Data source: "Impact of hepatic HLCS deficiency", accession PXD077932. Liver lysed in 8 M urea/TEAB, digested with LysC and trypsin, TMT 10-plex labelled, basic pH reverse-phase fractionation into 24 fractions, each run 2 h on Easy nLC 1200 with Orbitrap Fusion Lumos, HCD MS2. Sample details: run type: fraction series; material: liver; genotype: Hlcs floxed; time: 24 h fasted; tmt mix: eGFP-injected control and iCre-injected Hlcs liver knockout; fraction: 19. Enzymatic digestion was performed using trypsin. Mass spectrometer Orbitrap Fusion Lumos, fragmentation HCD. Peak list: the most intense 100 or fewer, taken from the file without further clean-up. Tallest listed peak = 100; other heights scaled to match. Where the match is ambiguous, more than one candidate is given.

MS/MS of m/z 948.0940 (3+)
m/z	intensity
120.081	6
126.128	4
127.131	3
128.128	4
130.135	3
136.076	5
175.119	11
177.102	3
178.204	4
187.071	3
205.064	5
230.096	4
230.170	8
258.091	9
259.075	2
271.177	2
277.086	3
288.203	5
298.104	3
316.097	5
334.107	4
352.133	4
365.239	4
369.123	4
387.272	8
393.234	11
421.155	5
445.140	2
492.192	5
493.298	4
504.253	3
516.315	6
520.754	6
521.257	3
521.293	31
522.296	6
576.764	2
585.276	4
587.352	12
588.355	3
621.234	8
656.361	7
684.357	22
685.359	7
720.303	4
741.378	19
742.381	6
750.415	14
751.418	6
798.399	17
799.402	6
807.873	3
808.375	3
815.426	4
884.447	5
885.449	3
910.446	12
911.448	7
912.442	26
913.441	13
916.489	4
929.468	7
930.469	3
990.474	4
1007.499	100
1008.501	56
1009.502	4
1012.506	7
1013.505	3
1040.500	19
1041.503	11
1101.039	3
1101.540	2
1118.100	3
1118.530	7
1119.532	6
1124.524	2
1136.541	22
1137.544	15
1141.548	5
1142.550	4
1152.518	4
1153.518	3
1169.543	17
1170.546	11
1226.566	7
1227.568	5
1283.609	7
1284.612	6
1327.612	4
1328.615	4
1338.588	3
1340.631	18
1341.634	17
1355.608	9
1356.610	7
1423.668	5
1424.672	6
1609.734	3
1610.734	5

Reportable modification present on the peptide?
Yes. Mods: a TMT 6/10/11-plex tag on the N-terminus, oxidation on M11 and carbamidomethylation on C16.

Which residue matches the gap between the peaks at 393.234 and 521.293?
The spacing comes out at 128.059. That corresponds to glutamine (Q), residue mass 128.059.

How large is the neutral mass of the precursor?
The value is 2841.260 Da, the product of (m/z − 1.00728) and 3.

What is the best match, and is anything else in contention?
[TMT6plex]-YQYGGNQEGEM[Oxidation]GFEPC[Carbamidomethyl]YAEVLR - confident

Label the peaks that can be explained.
120.081 = F immonium | 126.128 = tag reporter | 127.131 = tag reporter | 128.128 = tag reporter | 130.135 = tag reporter | 136.076 = Y immonium | 175.119 = y1 | 187.071 = EG internal | 205.064 = M[Oxidation]G internal | 230.096 = PC[Carbamidomethyl]-CO internal | 230.170 = tag ion | 258.091 = PC[Carbamidomethyl] internal | 259.075 = EM[Oxidation]-H2O internal | 271.177 = y2-NH3 | 277.086 = EM[Oxidation] internal | 288.203 = y2 | 316.097 = GEM[Oxidation]-H2O internal | 334.107 = GEM[Oxidation] internal | 352.133 = M[Oxidation]GF internal | 365.239 = a1 | 387.272 = y3 | 393.234 = b1 | 421.155 = PC[Carbamidomethyl]Y internal | 492.192 = PC[Carbamidomethyl]YA internal | 493.298 = a2 | 504.253 = y8++ | 516.315 = y4 | 521.293 = b2 | 522.296 = b2 iso1 | 587.352 = y5 | 588.355 = y5 iso1 | 621.234 = PC[Carbamidomethyl]YAE internal | 656.361 = a3 | 684.357 = b3 | 685.359 = b3 iso1 | 720.303 = PC[Carbamidomethyl]YAEV internal | 741.378 = b4 | 742.381 = b4 iso1 | 750.415 = y6 | 751.418 = y6 iso1 | 798.399 = b5 | 799.402 = b5 iso1 | 884.447 = a6 | 885.449 = a6 iso1 | 910.446 = y7 | 911.448 = y7 iso1 | 912.442 = b6 | 913.441 = b6 iso1 | 990.474 = y8-NH3 | 1007.499 = y8 | 1008.501 = y8 iso1 | 1009.502 = y8 iso2 | 1012.506 = a7 | 1013.505 = a7 iso1 | 1040.500 = b7 | 1041.503 = b7 iso1 | 1118.530 = y9-H2O | 1119.532 = y9-H2O iso1 | 1136.541 = y9 | 1137.544 = y9 iso1 | 1141.548 = a8 | 1142.550 = a8 iso1 | 1152.518 = b8-NH3 | 1153.518 = b8-NH3 iso1 | 1169.543 = b8 | 1170.546 = b8 iso1 | 1226.566 = b9 | 1227.568 = b9 iso1 | 1283.609 = y10 | 1284.612 = y10 iso1 | 1327.612 = a10 | 1328.615 = a10 iso1 | 1338.588 = b10-NH3 | 1340.631 = y11 | 1341.634 = y11 iso1 | 1355.608 = b10 | 1356.610 = b10 iso1 | 1423.668 = y12-CH4SO | 1424.672 = y12-CH4SO iso1 | 1609.734 = y14-CH4SO | 1610.734 = y14-CH4SO iso1

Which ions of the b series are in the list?
b1, b2, b3, b4, b5, b6, b7, b8, b9 and b10.

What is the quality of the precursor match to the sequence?
The mass error is +0.9 ppm, as the calculated m/z is 948.0932.

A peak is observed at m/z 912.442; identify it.
m/z: 912.442 | Ion: b6 | Description: the first 6 residues (YQYGGN), charge 1+